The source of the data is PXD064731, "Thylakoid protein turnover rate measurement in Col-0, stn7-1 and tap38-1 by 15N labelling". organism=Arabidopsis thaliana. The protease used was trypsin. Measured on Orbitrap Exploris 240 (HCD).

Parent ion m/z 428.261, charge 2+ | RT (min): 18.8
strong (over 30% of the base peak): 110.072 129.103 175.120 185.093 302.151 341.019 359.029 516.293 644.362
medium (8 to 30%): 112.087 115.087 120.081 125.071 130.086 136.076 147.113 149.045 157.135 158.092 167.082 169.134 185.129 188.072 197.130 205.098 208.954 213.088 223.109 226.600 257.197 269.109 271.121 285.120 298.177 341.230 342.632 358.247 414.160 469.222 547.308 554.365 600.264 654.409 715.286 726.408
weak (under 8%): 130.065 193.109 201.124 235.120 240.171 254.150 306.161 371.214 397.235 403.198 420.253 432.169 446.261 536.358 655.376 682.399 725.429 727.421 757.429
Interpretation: KKPVTPW 0.98
Modified residues: none | Calculated monoisotopic mass: 854.5014 Da | Share of listed intensity explained: 15% | Bonds covered: 5 of 6 | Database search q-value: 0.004 | Order taken from the database: P3-V4
Interpreted peaks:
205.10 y(1)
240.17 b(2)-NH3
257.20 b(2)
302.15 y(2)
403.20 y(3)
536.36 b(5)-H2O
554.37 b(5)
727.42 y(6)